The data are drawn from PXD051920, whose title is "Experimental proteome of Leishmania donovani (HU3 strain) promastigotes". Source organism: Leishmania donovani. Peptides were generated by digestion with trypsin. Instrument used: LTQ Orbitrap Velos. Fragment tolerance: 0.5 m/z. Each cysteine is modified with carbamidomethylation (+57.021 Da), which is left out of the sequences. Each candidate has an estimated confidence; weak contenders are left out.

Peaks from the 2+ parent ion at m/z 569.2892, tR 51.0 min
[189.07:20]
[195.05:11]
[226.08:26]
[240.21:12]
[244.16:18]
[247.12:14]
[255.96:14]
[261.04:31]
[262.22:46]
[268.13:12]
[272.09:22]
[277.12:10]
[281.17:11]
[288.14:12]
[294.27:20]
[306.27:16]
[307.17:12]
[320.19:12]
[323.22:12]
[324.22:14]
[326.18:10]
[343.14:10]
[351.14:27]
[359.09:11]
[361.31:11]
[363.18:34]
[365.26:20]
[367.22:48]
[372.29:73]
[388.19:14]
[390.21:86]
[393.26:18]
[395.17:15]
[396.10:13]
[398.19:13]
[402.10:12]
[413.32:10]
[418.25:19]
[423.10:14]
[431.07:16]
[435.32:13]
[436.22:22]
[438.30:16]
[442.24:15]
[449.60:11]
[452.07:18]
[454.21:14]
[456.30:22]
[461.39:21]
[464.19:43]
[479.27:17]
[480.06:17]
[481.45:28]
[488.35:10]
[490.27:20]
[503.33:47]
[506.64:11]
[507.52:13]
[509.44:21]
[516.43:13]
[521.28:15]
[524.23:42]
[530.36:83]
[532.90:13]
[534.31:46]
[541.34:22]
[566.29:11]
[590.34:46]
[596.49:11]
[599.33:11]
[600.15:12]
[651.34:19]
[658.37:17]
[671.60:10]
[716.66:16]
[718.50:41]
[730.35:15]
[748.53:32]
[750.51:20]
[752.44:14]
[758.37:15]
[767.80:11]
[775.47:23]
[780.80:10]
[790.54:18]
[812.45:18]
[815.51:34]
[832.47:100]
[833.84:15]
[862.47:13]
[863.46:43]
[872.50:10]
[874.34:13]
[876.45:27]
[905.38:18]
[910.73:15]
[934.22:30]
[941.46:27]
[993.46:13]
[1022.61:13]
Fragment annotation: y2 262.22 | y3 390.21 | y4 503.33 | y5 590.34 | y6 718.50 | y7 775.47 | y8 832.47 | b3 306.27 | b4 363.18 | b8 748.53 | b9 876.45 | y2-H2O 244.16 | y7-NH3 758.37 | b3-H2O 288.14 | b8-H2O 730.35
Suggested sequence: SAFGGQSIQSR - high
Mods: none; Formula: C47H76N16O17; Matched intensity: 26%; Backbone bonds with an ion: 7 of 10; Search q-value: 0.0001; Stretches of unproven order: S1-F3, S10-R11